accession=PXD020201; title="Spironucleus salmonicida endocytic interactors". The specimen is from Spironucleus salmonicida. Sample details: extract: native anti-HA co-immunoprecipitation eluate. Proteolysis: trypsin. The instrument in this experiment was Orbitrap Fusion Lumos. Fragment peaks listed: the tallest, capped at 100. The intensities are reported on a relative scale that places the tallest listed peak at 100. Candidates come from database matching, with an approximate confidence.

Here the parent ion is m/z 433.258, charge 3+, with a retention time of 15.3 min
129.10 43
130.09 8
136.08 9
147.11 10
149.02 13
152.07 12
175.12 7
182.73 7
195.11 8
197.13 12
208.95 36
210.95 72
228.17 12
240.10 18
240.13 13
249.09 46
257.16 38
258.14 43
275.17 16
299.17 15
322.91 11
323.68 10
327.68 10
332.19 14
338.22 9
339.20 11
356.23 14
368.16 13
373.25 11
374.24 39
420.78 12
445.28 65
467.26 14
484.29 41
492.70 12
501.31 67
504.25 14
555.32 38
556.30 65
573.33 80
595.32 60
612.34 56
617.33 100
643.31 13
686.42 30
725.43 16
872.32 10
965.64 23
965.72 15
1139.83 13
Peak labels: 147.11 (y(1)), 275.17 (y(2)), 374.24 (y(3)), 445.28 (y(4)), 573.33 (y(5)), 686.42 (y(6)), 228.17 (b(2)), 356.23 (b(3)), 484.29 (b(4)), 612.34 (b(5)), 725.43 (b(6)), 129.10 (y(1)-H2O), 130.09 (y(1)-NH3), 257.16 (y(2)-H2O), 258.14 (y(2)-NH3), 556.30 (y(5)-NH3), 338.22 (b(3)-H2O), 339.20 (b(3)-NH3), 467.26 (b(4)-NH3), 595.32 (b(5)-NH3), 299.17 (internal QAV)
Candidate peptides: {"KVQQQIQAVQK": "confident"}
Modifications: none; Bond coverage: 9 of 10; Order not fixed by the main ion series: K1-V2